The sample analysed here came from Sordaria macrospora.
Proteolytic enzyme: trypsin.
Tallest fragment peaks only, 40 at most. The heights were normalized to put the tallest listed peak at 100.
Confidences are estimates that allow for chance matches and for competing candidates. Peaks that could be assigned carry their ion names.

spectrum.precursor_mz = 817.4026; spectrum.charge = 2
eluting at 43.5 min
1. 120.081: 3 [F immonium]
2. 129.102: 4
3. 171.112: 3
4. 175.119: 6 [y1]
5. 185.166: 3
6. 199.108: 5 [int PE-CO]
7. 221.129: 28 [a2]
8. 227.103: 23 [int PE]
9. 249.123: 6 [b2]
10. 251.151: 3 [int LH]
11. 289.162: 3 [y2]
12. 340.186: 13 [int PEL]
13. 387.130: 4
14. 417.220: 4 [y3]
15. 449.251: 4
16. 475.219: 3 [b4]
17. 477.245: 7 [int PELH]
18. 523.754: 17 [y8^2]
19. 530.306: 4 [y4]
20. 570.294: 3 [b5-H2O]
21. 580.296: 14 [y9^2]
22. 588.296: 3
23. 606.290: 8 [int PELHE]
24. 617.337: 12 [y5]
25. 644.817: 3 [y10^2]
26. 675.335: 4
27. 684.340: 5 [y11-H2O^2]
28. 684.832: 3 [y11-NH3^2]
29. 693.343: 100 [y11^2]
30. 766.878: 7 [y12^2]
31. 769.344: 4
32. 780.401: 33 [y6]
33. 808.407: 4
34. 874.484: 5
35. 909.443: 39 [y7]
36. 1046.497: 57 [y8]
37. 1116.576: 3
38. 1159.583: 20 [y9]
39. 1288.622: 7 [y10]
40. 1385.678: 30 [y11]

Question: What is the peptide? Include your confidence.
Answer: TFPELHEYSLQNR
Confidence: 0.99
Competing matches: none

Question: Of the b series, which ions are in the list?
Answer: b2 and b4.